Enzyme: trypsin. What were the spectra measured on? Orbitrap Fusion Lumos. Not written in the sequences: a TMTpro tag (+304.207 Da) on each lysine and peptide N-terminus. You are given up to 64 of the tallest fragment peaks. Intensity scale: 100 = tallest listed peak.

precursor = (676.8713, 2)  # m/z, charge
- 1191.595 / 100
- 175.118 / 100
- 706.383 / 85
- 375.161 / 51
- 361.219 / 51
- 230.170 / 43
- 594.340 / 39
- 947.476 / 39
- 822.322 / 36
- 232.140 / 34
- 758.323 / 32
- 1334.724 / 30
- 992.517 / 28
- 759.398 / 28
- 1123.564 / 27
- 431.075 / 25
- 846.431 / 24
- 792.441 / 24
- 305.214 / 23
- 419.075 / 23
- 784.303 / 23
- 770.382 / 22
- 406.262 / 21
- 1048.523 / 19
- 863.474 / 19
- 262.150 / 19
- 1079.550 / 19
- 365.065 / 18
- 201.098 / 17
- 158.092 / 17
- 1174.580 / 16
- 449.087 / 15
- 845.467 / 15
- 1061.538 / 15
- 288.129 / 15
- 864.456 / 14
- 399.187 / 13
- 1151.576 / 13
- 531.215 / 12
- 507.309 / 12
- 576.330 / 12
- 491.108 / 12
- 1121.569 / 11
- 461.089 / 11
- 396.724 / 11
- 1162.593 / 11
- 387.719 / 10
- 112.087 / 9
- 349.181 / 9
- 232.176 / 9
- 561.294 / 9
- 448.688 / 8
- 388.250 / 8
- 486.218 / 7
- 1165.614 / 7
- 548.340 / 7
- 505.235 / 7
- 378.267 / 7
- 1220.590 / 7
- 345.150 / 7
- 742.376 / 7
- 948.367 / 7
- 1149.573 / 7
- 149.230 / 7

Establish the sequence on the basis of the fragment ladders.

Given a precursor m/z of 676.8713 and a charge of 2+, the neutral mass equals 1351.728 Da.

Reading the y ions from the C-terminus, with water plus a proton (19.018) as the start:
y1 175.118: +156.100 = R
y3 361.219: +186.101 = a gap, perhaps S + V
y5 561.294: +200.075 = a gap, perhaps A + E, or C + P
y7 759.398: +198.104 = a gap, perhaps P + T
y8 846.431: +87.033 = S
y9 947.476: +101.045 = T
From: last y ion; to: whole peptide (MH+); difference: 405.26 = T with the terminal +304.21

b ions, from the N-terminus, starting at a proton (1.007):
b1 406.262: +405.255 = T with the terminal +304.21
b2 507.309: +101.047 = T
b3 594.340: +87.031 = S
b5 792.441: +198.101 = a gap, perhaps P + T
b6 863.474: +71.033 = A
b7 992.517: +129.043 = E
b8 1079.550: +87.033 = S
Beyond the last b ion, up to the whole peptide (MH+, less water): 255.17 = a gap, perhaps R + V

Across the two ladders, b 1079.550 to the complement of y 175.118: 99.07 = V

Sequence with mass gaps: TTS[198.101 Da]AESVR.

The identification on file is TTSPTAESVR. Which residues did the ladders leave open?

198.101: PT, 198.100 by calculation
Its calculated mass is 1351.727 Da, and the precursor gives 1351.728.

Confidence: confident
Peak annotations: 175.118: y1, 361.219: y3, 561.294: y5, 759.398: y7, 846.431: y8, 947.476: y9, 406.262: b1, 507.309: b2, 594.340: b3, 792.441: b5, 863.474: b6, 992.517: b7, 1079.550: b8, 158.092: y1-NH3, 742.376: y7-NH3, 576.330: b3-H2O, 845.467: b6-H2O, 1061.538: b8-H2O, 378.267: a1, 399.187: int(PTAE), 486.218: int(PTAES), 112.087: R-NH3 immonium, 305.214: cleaved tag